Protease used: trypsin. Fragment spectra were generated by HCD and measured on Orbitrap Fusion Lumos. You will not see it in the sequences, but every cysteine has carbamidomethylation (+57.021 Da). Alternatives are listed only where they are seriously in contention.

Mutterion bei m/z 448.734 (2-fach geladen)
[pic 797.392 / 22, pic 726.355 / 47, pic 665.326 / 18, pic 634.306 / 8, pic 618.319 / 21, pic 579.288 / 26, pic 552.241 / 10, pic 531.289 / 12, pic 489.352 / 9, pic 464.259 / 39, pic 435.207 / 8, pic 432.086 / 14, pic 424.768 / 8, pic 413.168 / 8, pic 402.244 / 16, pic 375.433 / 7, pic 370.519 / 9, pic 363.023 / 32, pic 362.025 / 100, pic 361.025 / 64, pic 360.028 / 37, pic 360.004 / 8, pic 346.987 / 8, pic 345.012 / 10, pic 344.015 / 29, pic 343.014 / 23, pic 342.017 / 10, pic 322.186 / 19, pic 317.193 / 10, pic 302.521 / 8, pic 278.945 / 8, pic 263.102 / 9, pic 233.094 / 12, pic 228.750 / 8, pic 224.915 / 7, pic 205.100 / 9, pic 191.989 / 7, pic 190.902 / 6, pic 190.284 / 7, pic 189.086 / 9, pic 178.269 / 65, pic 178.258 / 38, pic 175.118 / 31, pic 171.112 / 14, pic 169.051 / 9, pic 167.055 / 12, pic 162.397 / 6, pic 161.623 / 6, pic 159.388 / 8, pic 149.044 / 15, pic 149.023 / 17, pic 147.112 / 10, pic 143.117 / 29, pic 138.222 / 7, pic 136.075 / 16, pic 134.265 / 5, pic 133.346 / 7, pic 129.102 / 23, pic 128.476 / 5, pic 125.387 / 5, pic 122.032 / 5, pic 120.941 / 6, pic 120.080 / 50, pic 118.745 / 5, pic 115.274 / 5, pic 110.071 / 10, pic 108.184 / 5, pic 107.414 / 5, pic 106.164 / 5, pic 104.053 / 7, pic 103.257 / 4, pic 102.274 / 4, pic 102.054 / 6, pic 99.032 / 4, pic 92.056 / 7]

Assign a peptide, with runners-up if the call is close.
VAFDFAAR (near certain)

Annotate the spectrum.
120.080 is imm(F), 726.355 is y_6, 464.259 is y_4, 175.118 is y_1, 143.117 is a_2, 579.288 is y_5, 797.392 is y_7, 171.112 is b_2, 317.193 is y_3

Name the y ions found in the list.
y1, y3, y4, y5, y6 and y7.

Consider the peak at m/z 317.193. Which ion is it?
Identity of m/z 317.193: y_3 - the last 3 residues (AAR), charge 1+.

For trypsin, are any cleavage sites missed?
Zero.

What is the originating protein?
Isobutyryl-CoA dehydrogenase, mitochondrial (ACAD8, A0A096ML57, Papio anubis), residues 51 to 58.